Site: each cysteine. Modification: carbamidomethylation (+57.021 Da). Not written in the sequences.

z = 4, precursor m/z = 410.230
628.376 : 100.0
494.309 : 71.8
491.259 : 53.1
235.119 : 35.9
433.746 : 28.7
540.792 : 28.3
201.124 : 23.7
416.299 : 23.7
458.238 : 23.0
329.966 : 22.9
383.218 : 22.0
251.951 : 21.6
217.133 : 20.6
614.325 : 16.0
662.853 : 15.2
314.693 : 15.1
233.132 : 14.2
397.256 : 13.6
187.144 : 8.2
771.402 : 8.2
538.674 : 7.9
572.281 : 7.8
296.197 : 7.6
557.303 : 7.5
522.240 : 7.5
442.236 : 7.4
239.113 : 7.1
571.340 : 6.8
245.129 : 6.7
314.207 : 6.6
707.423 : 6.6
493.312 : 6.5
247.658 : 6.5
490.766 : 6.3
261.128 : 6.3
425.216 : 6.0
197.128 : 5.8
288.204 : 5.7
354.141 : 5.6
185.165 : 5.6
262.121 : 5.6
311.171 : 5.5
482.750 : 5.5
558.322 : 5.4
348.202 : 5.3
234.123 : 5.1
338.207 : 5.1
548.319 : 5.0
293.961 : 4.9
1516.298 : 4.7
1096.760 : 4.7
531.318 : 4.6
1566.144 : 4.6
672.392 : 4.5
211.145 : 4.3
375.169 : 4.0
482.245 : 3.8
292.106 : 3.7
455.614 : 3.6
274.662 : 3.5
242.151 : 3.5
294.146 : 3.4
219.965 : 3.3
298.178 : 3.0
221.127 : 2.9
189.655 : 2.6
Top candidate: TVLPFVN[Deamidated]THPDKLR [firm]
Modifications: deamidation on N7; Backbone bonds with an ion: 11 of 13; From protein: Integrin beta-2 (ITGB2, P05107); Order not shown by the fragments: T1-V2, L13-R14
Fragment annotation:
y5	628.38
y8^2	491.26
int. HP	235.12
y7^2	433.75
y9^2	540.79
b2	201.12
y3	416.30
y6^2	383.22
int. PF-28	217.13
y10^2	614.33
y11^2	662.85
y5^2	314.69
b3-18	296.20
y11^3	442.24
int. TH	239.11
int. PF	245.13
b3	314.21
y2	288.20
int. N[Deamidated]TH	354.14
y8-17^2	482.75
b5	558.32
y4	531.32
int. LP	211.15
y8-18^2	482.25

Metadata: Species: Homo sapiens. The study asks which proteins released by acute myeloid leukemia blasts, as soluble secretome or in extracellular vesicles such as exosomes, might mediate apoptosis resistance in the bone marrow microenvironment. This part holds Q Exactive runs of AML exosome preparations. Sample details: material: exosomes (extracellular vesicles) from AML blasts; clinical group: acute myeloid leukemia; method: LC-MS/MS, Q Exactive. Proteins were proteolysed with trypsin. The technique used to fragment the peptides was HCD.